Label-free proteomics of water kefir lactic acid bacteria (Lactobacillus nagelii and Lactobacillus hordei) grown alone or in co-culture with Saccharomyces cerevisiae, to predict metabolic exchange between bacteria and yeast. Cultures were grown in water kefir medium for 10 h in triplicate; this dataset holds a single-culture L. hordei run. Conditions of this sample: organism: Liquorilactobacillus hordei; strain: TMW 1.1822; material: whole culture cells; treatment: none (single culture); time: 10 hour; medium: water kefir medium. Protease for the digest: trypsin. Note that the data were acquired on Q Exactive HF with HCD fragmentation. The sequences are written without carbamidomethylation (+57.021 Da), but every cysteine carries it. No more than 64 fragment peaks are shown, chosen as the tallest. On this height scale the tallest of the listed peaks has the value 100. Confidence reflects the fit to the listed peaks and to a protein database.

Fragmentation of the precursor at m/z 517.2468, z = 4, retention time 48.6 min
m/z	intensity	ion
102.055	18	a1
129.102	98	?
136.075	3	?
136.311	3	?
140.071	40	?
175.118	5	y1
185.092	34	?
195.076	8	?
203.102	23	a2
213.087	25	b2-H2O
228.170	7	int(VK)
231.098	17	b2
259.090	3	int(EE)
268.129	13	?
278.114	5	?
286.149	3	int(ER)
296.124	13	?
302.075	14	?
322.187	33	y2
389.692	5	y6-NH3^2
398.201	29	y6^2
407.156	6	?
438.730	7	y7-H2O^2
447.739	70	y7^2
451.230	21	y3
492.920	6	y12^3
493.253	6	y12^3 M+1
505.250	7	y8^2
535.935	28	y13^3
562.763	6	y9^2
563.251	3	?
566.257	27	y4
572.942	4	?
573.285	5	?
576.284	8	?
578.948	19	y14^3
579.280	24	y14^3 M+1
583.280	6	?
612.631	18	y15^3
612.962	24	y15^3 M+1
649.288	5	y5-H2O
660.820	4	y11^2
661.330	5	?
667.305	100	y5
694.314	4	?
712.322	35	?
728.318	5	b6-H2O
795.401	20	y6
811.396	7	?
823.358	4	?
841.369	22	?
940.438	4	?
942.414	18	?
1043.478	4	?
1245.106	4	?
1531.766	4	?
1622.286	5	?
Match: ETTEERPVDDVKTDEFR
Probability: 0.99
Modified residues: none | Matched intensity: 60% | Bonds covered: 14 of 16 | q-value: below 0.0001 | Taxon: Liquorilactobacillus hordei | Neutral mass: 2064.958 Da